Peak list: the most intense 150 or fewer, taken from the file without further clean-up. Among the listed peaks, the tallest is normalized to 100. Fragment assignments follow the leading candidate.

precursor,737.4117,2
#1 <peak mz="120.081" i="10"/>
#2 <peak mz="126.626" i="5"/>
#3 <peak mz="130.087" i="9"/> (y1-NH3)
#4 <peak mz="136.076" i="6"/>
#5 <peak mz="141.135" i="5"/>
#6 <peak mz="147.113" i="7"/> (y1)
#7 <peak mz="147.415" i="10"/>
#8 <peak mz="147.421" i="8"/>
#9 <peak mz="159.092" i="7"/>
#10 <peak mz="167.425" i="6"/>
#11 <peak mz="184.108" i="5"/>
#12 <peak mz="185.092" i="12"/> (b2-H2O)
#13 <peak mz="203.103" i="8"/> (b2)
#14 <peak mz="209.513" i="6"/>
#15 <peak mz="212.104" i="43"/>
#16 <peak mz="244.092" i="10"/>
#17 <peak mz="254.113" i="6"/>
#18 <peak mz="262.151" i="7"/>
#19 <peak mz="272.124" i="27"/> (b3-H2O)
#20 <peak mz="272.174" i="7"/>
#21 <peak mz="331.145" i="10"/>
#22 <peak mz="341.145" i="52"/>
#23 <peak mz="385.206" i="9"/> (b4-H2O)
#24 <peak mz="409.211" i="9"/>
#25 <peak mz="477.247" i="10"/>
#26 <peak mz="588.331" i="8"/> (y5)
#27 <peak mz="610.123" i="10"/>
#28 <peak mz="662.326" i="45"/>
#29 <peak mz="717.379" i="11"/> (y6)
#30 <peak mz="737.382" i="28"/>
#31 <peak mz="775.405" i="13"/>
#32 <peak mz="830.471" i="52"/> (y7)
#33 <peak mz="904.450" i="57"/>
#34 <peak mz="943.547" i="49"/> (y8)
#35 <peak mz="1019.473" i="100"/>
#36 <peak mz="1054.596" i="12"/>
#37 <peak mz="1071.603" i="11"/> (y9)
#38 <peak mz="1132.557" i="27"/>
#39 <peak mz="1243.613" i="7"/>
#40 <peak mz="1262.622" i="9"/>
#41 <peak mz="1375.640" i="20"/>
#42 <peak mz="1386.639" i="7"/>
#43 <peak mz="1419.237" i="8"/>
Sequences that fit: {"TTSLQLLEEQLAK": "almost certain"}
Formula: C64H112N16O23 | Monoisotopic mass: 1472.8086 Da | Explained intensity: 26% | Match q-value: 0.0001 | Observed mass: 1472.809 Da | Residues the ladder does not order: S3-L4, E9-A12

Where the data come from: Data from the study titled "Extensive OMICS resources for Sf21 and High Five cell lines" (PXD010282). The study's record names Spodoptera frugiperda and Trichoplusia ni. Protein cleavage by trypsin. Note that fragments of known charge are reported as if singly charged.